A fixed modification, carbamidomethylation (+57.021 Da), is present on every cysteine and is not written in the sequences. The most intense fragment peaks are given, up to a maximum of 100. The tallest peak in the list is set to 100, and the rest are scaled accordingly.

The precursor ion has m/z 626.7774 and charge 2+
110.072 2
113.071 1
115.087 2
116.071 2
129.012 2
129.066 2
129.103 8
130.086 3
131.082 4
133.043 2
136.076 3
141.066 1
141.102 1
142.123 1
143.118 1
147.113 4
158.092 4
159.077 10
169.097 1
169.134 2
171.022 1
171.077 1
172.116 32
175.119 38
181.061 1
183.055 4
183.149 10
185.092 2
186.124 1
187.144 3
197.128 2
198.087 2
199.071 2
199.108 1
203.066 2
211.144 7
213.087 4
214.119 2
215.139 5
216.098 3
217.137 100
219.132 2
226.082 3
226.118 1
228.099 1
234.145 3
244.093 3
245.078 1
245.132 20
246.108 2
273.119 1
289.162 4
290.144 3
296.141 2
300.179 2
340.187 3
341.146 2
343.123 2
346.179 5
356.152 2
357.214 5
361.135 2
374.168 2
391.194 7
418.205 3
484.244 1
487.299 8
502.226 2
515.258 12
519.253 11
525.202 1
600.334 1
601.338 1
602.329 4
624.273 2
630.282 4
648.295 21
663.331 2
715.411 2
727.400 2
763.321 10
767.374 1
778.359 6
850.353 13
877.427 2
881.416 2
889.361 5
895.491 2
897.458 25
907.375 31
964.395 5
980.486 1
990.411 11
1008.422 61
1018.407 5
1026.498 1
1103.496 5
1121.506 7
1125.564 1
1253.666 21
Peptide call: MLTGSDEQTDR - high
Modifications: none
Molecular formula: C48H81N15O22S
Theoretical neutral mass: 1251.5401 Da
Error: +0.1 ppm
Matched intensity: 60%
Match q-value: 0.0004
Cleavage: one end was not made by the enzyme
Order taken from the database: none
Peak identities:
175.119: y1
290.144: y2
391.194: y3
519.253: y4
648.295: y5
763.321: y6
850.353: y7
907.375: y8
1008.422: y9
1121.506: y10
245.132: b2
346.179: b3
158.092: y1-NH3
273.119: y2-NH3
374.168: y3-NH3
502.226: y4-NH3
630.282: y5-H2O
889.361: y8-H2O
990.411: y9-H2O
1103.496: y10-H2O
217.137: a2
131.082: int. TG-CO
141.066: int. TG-H2O
159.077: int. TG
187.144: int. LT-CO
197.128: int. LT-H2O
203.066: int. SD
215.139: int. LT
228.099: int. TGS-H2O
245.078: int. DE
246.108: int. TGS
361.135: int. TGSD

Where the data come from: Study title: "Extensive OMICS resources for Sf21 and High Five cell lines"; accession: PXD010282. Species in the dataset: Spodoptera frugiperda and Trichoplusia ni. The sample: strain: Sf21; material: cells; extract: tryptic peptides, high pH reversed-phase prefractionated; method: MaxQuant Andromeda peak list, HCD FTMS. Cleaved with trypsin. The peak lists were processed by MaxQuant, which moves fragments of known charge to their 1+ m/z.